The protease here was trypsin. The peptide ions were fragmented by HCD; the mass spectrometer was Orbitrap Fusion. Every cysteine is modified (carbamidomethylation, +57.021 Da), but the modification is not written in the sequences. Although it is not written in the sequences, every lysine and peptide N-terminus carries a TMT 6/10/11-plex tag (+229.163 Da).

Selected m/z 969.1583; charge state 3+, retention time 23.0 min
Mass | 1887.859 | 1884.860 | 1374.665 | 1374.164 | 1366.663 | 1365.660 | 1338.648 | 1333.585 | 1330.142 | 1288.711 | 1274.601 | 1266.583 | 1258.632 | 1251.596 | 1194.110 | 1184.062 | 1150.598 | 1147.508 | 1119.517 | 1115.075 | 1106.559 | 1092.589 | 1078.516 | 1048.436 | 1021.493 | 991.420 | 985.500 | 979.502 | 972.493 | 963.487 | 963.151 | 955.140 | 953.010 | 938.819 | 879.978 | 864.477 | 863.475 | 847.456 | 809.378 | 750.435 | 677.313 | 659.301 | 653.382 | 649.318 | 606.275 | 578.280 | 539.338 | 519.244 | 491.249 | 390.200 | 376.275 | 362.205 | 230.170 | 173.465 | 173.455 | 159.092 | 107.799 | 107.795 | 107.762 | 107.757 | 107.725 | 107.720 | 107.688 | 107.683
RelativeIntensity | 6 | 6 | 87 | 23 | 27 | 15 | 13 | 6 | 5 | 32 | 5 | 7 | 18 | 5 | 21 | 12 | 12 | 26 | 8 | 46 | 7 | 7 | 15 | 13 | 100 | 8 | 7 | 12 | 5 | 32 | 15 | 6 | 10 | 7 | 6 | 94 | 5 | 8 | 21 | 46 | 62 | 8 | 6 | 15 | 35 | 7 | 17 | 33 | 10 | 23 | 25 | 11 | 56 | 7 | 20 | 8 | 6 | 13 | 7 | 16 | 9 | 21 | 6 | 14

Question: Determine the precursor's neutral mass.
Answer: 2904.453 Da, from (m/z − 1.00728) × 3.

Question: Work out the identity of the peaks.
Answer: {"376.275": "y1", "539.338": "y2", "653.382": "y3", "750.435": "y4", "864.477": "y5", "979.502": "y6", "1092.589": "y7", "1288.711": "y9", "879.978": "y12^2+", "1115.075": "y17^2+", "1150.598": "y18^2+", "1194.110": "y19^2+", "1258.632": "y20^2+", "390.200": "b1", "519.244": "b2", "606.275": "b3", "677.313": "b4", "991.420": "b7", "1048.436": "b8", "1147.508": "b9", "1333.585": "b10", "809.378": "b12^2+", "1021.493": "b16^2+", "1078.516": "b17^2+", "1184.062": "b19^2+", "847.456": "y5-NH3", "1106.559": "y17-NH3^2+", "659.301": "b4-H2O", "362.205": "a1", "491.249": "a2", "578.280": "a3", "649.318": "a4", "1119.517": "a9", "963.151": "prec-H2O^3+", "963.487": "prec-NH3^3+", "159.092": "imm W", "230.170": "tag ion"}

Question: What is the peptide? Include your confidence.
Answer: CESAPGCGVWQRPVIDNPNYK
ID confidence: confident, 99%